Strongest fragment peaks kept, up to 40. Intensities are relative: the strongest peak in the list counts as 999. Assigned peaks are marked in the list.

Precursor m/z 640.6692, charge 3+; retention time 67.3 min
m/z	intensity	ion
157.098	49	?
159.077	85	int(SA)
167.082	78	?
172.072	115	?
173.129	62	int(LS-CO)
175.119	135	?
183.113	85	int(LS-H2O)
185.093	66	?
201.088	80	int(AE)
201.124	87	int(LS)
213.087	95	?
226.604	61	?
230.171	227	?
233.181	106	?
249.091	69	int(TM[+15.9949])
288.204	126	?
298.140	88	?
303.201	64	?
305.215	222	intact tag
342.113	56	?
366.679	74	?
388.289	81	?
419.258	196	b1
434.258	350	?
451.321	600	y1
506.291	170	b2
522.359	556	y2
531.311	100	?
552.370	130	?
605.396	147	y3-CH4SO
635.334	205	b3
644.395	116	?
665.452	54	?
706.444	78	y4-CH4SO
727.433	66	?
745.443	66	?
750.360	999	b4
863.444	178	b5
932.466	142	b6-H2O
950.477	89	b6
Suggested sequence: [+304.2071]-NSEDLSAETM[+15.9949]AK[+304.2071]
Assignment confidence: confident
Chemical formula: C67[13C]14H136N16[15N]4O30S | Precursor error: +2.8 ppm | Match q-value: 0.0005 | Source protein: Protein phosphatase methylesterase 1 (Ppme1, Q4FZT2) | Organism: Rattus norvegicus | Precursor neutral mass: 1918.986 Da

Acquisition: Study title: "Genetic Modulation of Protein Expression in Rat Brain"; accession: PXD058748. Species of origin: Rattus norvegicus. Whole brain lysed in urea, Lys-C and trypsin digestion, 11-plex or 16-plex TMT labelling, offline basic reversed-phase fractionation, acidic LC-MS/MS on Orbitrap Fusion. Experimental condition: material: whole brain. Cleavage enzyme: trypsin. Instrument: Orbitrap Fusion; fragmentation: HCD.